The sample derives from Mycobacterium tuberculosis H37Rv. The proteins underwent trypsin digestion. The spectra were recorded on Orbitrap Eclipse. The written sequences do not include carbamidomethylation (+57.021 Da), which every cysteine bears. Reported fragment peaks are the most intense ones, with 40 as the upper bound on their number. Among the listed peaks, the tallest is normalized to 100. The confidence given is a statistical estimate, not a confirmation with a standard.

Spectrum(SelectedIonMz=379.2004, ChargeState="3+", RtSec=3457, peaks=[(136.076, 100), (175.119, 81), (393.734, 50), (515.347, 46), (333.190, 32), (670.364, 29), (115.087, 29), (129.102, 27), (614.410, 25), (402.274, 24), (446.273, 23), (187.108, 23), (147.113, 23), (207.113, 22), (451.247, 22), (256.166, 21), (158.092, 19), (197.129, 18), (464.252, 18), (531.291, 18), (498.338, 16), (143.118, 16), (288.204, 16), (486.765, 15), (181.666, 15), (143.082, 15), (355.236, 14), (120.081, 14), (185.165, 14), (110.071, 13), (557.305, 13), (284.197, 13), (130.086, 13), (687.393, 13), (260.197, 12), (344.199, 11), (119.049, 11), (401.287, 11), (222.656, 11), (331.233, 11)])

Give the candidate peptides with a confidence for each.
YADVGGELRR
Chance of being right: 0.99

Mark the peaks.
* 136.08 = imm. Y
* 158.09 = y1-NH3+
* 175.12 = y1+
* 207.11 = a2+
* 222.66 = y3++
* 344.20 = y6++
* 393.73 = y7++
* 451.25 = y8++
* 486.77 = y9++
* 670.36 = y6-NH3+
* 687.39 = y6+

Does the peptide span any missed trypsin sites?
1; cleavage was missed after R9.